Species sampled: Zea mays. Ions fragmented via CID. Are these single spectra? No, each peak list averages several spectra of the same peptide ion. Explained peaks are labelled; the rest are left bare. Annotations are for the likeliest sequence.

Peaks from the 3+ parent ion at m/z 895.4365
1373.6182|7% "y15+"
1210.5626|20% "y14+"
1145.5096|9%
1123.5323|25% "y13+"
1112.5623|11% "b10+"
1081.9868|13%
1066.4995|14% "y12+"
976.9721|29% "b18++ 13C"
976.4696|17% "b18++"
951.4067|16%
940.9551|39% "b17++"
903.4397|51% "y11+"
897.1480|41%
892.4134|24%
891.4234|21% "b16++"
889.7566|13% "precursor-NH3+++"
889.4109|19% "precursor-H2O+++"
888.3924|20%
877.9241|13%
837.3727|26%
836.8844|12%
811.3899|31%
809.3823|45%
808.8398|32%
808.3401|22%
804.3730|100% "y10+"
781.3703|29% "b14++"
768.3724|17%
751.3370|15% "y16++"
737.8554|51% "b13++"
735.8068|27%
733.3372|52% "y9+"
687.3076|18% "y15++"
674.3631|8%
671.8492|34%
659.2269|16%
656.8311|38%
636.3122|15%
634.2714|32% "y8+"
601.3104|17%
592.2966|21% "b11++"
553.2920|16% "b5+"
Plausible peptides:
* RLPGEPEVSFAQYSGYVAVDSGGGGGK: 90%
Mods: none | Matched intensity: 56% | Backbone bonds with an ion: 11 of 26 | Order not fixed by the main ion series: R1-E5, P6-F10, D20-K27